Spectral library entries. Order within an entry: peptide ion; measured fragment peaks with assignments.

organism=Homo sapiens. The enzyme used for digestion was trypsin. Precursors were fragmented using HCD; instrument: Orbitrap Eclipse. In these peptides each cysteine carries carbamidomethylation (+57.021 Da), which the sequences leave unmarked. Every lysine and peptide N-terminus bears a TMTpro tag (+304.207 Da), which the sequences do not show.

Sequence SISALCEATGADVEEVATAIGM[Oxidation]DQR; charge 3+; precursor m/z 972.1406
175.118|123 = y1
181.617|198
187.107|95
244.092|106 = int. DQ
290.080|211 = int. CE
303.177|962 = y2
323.198|160
345.140|168 = int. TGAD
361.117|117 = int. CEA
388.745|272
392.246|162 = b1
423.256|246
468.760|138
487.776|151
505.330|272 = b2
533.281|124
558.262|299 = y5-CH4SO
568.800|110
574.351|118 = b3-H2O
592.362|334 = b3
622.260|231 = y5
638.829|159
645.388|133 = b4-H2O
663.399|927 = b4
671.346|204 = y6-CH4SO
735.343|130 = y6
742.383|193 = y7-CH4SO
776.482|999 = b5
843.430|243 = y8-CH4SO
845.503|119
907.428|126 = y8
914.466|363 = y9-CH4SO
936.512|285 = b6
978.464|163 = y9
1013.534|147 = y10-CH4SO
1065.554|320 = b7
1136.591|271 = b8
1142.576|151 = y11-CH4SO
1237.637|114 = b9
1271.619|165 = y12-CH4SO
Estimated confidence: 0.99

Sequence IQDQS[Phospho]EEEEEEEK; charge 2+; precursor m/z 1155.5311
181.615|433
230.169|321
232.176|76
233.179|157
241.081|49
305.213|592 = whole tag
370.123|50
388.287|109
390.302|472 = a1
418.297|772 = b1
451.319|587 = y1
546.356|261 = b2
580.362|211 = y2
661.383|604 = b3
691.394|47 = y3-H2O
709.404|159 = y3
723.468|117
761.440|64
789.440|142 = b4
835.484|47
838.445|106 = y4
838.495|49
858.462|125 = b5-H3PO4
967.488|102 = y5
987.506|79 = b6-H3PO4
1096.531|89 = y6
1098.041|154
1098.528|100
1107.043|999
1116.048|201
1117.551|77
1225.572|47 = y7
1226.576|54 = y7+i
1246.591|69
1355.621|54
1375.628|66
1423.637|52 = y9-H3PO4
1424.638|75 = y9-H3PO4+i
1534.682|81
1552.703|63
Estimated confidence: 0.99